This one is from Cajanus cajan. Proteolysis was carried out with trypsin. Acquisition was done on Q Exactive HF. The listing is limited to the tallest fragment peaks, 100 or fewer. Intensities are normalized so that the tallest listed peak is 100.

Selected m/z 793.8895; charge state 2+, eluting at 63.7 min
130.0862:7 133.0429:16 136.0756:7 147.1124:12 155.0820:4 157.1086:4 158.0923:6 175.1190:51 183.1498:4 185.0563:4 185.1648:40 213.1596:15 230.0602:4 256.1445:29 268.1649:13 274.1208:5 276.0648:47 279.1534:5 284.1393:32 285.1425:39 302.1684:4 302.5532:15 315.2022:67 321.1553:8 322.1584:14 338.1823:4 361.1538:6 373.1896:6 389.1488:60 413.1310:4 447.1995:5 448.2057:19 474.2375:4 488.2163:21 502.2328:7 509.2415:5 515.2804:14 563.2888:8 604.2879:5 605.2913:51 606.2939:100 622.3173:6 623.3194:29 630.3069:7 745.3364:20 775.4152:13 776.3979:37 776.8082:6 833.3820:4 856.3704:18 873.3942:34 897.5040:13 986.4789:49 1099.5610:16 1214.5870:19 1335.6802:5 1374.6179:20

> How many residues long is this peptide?
Length: 14 residues.

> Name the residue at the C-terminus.
Residue: lysine (K).

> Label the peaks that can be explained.
y1 +K	147.1124
y3 +PA	315.2022
y5 +AE	515.2804
y6 +D	630.3069
y7 +D	745.3364
y8 +Q	873.3942
y9 +I	986.4789
y10 +I	1099.5610
y11 +D	1214.5870
y12 +C(cam)	1374.6179
b2 +VL	213.1596
b3 +C(cam)	373.1896
b4 +D	488.2163
y1-NH3	130.0862
y8-NH3	856.3704
a2	185.1648
int LC(cam)D	389.1488
int LC(cam)DI	502.2328
Imm-C(cam)	133.0429

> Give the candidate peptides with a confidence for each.
1) VLC(cam)DIIQDDAEPAK, probability 99%

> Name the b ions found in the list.
b2, b3 and b4.